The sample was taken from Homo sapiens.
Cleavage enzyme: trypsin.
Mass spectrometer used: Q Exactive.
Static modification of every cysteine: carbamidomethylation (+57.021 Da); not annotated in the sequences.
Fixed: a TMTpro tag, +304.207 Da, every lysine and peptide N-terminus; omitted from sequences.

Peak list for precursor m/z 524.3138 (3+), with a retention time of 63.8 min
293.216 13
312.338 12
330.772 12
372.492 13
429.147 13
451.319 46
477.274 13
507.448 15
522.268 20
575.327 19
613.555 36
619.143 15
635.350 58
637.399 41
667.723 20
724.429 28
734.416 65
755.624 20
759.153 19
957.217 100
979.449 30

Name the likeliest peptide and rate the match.
CGLVLSWK, 99%

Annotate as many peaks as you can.
m/z 451.319: y1
m/z 637.399: y2
m/z 724.429: y3
m/z 522.268: b2
m/z 635.350: b3
m/z 734.416: b4